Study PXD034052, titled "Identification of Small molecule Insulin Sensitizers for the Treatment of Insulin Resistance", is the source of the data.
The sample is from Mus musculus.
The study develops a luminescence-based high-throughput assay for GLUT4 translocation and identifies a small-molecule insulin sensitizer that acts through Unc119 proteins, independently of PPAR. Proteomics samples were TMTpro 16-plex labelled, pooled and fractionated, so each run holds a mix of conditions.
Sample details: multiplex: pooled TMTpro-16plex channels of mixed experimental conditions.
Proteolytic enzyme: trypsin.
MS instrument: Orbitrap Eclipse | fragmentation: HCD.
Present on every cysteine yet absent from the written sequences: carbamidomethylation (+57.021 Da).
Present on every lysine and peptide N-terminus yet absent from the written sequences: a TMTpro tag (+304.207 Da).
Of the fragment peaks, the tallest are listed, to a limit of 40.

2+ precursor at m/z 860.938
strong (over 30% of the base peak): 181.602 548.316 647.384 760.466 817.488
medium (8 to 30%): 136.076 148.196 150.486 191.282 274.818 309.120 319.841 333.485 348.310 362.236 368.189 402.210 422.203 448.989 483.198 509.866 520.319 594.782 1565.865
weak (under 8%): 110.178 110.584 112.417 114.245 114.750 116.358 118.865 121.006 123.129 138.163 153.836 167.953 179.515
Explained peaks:
b1 +G 362.236
b2 +W 548.316
b3 +V 647.384
b4 +L 760.466
b5 +G 817.488
a2 520.319
Imm-Y 136.076
Proposed sequence: GWVLGPNNYYSF
Estimated confidence: fair, 70%
Measured neutral mass: 1719.861 Da